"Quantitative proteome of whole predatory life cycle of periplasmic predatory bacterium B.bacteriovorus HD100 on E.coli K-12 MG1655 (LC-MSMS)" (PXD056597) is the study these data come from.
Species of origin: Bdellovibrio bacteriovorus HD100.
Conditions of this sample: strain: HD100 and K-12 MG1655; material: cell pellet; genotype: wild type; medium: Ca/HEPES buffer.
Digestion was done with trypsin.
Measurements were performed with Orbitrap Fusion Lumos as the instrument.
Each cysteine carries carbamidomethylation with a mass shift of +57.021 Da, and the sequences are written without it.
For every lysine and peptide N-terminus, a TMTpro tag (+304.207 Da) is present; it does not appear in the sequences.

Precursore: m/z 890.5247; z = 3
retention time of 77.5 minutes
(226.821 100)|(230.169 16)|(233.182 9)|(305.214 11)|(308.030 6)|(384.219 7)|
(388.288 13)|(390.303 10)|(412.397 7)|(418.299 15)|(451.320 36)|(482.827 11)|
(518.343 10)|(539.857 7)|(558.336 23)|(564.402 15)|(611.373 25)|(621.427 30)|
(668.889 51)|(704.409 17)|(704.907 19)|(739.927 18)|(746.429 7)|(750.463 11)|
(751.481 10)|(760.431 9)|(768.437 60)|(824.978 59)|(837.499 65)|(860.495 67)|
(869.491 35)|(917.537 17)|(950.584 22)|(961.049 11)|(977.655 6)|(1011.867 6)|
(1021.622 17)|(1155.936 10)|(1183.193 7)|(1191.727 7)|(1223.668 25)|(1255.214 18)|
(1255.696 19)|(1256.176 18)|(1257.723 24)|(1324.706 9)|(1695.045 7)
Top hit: INKAADDAAGLAISEGLK (secure)
Molecular formula: C99[13C]21H204N24[15N]6O36; Error: -2.2 ppm; Share of listed intensity explained: 58%; Backbone bonds with an ion: 15 of 17; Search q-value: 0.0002; Precursor neutral mass: 2668.552 Da; Residues whose order the peaks leave open: N2-K3, A5-D6
Fragment matches:
451.320 y1
564.402 y2
621.427 y3
750.463 y4
837.499 y5
950.584 y6
1021.622 y7
1191.727 y9
418.299 b1
482.827 b3²⁺
518.343 b4²⁺
611.373 b6²⁺
668.889 b7²⁺
704.409 b8²⁺
739.927 b9²⁺
768.437 b10²⁺
824.978 b11²⁺
860.495 b12²⁺
390.303 a1
305.214 intact tag
704.907 b8²⁺ iso1